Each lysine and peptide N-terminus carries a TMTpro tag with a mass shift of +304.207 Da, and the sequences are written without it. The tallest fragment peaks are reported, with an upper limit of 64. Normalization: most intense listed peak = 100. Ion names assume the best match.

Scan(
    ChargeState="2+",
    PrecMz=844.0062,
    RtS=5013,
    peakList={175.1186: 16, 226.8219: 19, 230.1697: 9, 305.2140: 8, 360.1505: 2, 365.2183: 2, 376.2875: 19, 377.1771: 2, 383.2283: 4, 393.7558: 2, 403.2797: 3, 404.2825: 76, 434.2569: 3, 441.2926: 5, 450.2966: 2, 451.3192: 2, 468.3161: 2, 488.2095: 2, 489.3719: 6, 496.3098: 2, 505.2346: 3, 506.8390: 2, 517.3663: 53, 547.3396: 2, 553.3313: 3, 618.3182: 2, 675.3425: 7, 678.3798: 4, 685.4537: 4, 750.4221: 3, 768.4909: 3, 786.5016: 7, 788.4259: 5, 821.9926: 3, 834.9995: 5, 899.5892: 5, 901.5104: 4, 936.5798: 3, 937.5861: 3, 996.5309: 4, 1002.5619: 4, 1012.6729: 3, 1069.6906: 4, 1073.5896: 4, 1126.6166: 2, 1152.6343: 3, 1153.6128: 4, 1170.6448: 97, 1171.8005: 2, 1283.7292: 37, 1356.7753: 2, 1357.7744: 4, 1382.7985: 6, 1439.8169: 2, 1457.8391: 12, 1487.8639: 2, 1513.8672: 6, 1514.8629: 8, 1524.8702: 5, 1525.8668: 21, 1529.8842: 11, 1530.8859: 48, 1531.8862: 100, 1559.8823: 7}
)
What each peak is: [(175.12, "y1"), (377.18, "y3"), (505.23, "y4"), (618.32, "y5"), (675.34, "y6"), (788.43, "y7"), (901.51, "y8"), (1002.56, "y9"), (1073.59, "y10"), (1170.64, "y11"), (1283.73, "y12"), (404.28, "b1"), (517.37, "b2"), (685.45, "b4"), (786.50, "b5"), (899.59, "b6"), (1012.67, "b7"), (1069.69, "b8"), (360.15, "y3-NH3"), (488.21, "y4-NH3"), (1152.63, "y11-H2O"), (1153.61, "y11-NH3"), (768.49, "b5-H2O"), (376.29, "a1"), (489.37, "a2"), (835.00, "precursor-H2O(2+)"), (383.23, "int(IPAT)"), (496.31, "int(PATIL)"), (553.33, "int(PATILG)"), (305.21, "cleaved tag")]
First choice: VIPATILGIQSDR (confident)
Mods: only the fixed ones
Calculated mass: 1686.0001 Da
Precursor mass error: -1.3 ppm
Share of listed intensity explained: 56%
Precursor neutral mass: 1685.998 Da

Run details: Proteins were subjected to digestion with trypsin. The data come from Orbitrap Fusion Lumos.